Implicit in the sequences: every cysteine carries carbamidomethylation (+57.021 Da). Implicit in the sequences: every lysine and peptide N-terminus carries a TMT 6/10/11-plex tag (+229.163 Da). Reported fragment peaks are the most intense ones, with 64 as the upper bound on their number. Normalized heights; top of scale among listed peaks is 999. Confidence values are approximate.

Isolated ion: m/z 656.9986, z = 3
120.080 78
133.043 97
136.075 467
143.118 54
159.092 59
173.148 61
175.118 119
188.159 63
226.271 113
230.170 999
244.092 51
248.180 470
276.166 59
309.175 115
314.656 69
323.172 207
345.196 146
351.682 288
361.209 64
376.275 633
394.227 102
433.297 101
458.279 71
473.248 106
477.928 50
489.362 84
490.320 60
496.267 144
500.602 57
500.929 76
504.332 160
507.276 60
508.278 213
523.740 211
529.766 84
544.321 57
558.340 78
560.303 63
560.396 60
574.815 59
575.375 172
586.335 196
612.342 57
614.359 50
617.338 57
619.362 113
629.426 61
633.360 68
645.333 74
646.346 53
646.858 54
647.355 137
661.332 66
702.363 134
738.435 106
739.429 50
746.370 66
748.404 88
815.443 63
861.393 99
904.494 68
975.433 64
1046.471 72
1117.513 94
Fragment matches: 376.275 y1, 490.320 y2, 619.362 y3, 748.404 y4, 361.209 b1, 508.278 b2, 645.333 b3, 323.172 b3++, 702.363 b4, 351.682 b4++, 815.443 b5, 529.766 b7++, 617.338 a3, 120.080 Imm-F, 136.075 Imm-Y, 230.170 tag ion
Proposed peptide: MFHGIQDYEENK (secure, 99%)
Modified residues: only the fixed ones; Formula: C82[13C]8H135N19[15N]2O26S; Precursor error: -3.9 ppm; Share of listed intensity explained: 44%; Cleavages seen: 10 of 11; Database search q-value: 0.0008; Protein's organism: Homo sapiens

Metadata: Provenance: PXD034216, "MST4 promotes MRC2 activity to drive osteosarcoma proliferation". Origin (species): Homo sapiens. Experimental condition: strain: SaOS-2; material: osteosarcoma cells; tmt mix: MST4 overexpression and empty vector control, three replicates each. enzyme=trypsin. Fragmentation was carried out by HCD, with Orbitrap Fusion as the instrument.